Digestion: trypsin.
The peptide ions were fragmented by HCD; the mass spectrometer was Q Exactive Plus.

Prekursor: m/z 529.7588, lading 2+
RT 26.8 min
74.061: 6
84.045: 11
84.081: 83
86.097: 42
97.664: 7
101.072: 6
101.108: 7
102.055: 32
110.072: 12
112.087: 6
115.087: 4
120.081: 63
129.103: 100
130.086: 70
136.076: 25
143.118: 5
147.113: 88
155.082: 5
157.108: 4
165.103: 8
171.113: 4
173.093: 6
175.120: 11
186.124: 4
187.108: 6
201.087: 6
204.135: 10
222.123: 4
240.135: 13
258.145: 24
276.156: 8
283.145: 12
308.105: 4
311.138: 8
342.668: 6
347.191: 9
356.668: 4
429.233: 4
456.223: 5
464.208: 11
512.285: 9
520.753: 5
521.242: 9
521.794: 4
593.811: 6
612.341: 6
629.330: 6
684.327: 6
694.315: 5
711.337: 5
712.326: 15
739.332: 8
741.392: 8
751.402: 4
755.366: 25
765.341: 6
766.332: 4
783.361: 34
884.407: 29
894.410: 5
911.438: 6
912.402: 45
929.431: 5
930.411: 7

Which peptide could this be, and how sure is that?
FC(cam)RFTAEK
How sure: 99%

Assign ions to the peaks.
74.061: Imm-T, 84.045: Imm-E-H2O, 84.081: Imm-K-NH3, 101.108: Imm-K, 102.055: Imm-E, 112.087: Imm-R-NH3, 120.081: Imm-F, 129.103: y1-H2O, 130.086: y1-NH3, 147.113: y1, 155.082: int. TA-H2O, 173.093: int. TA, 201.087: int. AE, 258.145: y2-H2O, 276.156: y2, 308.105: b2, 347.191: y3, 356.668: b5 2+, 456.223: y7 2+, 464.208: b3, 520.753: parent-H2O 2+, 521.242: parent-NH3 2+, 684.327: a5, 694.315: b5-H2O, 712.326: b5, 751.402: y6, 755.366: a6, 765.341: b6-H2O, 766.332: b6-NH3, 783.361: b6, 884.407: a7, 911.438: y7, 912.402: b7

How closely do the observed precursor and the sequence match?
From the calculated m/z, 529.7580, an error of +1.5 ppm follows.